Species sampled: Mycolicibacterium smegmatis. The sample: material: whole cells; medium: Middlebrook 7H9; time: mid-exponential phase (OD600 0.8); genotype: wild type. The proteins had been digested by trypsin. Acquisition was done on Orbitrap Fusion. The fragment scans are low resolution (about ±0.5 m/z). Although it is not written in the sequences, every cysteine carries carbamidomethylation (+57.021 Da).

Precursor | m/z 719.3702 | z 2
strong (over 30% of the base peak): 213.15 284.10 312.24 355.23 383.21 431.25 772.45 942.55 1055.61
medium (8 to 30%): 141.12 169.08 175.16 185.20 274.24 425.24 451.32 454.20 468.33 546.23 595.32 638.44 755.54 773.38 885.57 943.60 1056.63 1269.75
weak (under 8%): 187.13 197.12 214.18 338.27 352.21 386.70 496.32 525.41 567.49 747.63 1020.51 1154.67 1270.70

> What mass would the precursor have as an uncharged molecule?
1436.726 Da, which is the difference m/z − 1.00728 multiplied by 2.

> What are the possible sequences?
APDVLGLPEDQQR
Confidence: 0.99

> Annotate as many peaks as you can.
  141.12 a2
  169.08 b2
  175.16 y1
  284.10 b3
  355.23 a4
  383.21 b4
  386.70 y6++
  431.25 y3
  468.33 a5
  496.32 b5
  525.41 a6
  546.23 y4
  638.44 a7
  772.45 y6
  773.38 y6 isotope
  885.57 y7
  942.55 y8
  943.60 y8 isotope
  1055.61 y9
  1056.63 y9 isotope
  1154.67 y10
  1269.75 y11
  1270.70 y11 isotope

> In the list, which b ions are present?
b2, b3, b4 and b5.

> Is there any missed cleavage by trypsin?
None were missed.